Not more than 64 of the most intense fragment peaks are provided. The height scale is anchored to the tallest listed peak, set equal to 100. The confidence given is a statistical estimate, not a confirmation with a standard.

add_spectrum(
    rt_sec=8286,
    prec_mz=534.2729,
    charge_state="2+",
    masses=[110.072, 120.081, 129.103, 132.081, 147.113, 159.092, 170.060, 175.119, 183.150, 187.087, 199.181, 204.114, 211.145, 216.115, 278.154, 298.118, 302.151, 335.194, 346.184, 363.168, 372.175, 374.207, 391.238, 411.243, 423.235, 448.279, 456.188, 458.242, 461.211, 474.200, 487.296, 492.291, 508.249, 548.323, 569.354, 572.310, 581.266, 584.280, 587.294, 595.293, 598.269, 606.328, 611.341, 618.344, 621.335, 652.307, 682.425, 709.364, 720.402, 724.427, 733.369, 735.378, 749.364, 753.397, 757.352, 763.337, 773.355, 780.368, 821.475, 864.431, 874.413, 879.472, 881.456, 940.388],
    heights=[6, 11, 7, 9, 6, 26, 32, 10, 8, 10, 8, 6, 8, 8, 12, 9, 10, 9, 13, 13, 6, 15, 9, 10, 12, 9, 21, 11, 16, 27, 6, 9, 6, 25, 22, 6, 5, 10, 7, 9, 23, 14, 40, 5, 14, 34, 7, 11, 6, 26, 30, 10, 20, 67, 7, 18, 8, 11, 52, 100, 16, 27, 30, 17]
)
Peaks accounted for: {"y1": 147.113, "y2": 278.154, "y3": 391.238, "y4": 492.291, "y5": 606.328, "y6": 753.397, "y7": 881.456, "y1-H2O": 129.103, "y7-NH3": 864.431, "b2-NH3": 298.118, "int FNT": 363.168, "immonium F": 120.081, "immonium W": 159.092}
Sequences that fit:
- WQFNTLMK [0.99]
Modifications: none
Chemical formula: C50H74N12O12S
Error: +4.0 ppm
Backbone bonds with an ion: 7 of 7
Neutral mass: 1066.531 Da
Further peaks fit a co-eluting peptide: RPSENLGQVLFGER, 3+, precursor 534.62. Ions: y1 175.119, y4 508.249, b5 584.280, y5 621.335, y6 720.402

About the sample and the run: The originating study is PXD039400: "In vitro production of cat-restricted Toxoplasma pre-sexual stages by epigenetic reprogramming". The study's record names Homo sapiens and Toxoplasma gondii RH. The sample: strain: RH AP2XII-1 mAID / AP2XI-2 mAID; material: infected human foreskin fibroblast cells; genotype: AP2XII-1 and AP2XI-2 conditional double knockdown (auxin-inducible degron); treatment: indole-3-acetic acid (AP2 depletion); time: 48 h; medium: DMEM with 10% fetal bovine serum. Proteolysis was carried out with trypsin. The mass spectrometer was Q Exactive HF.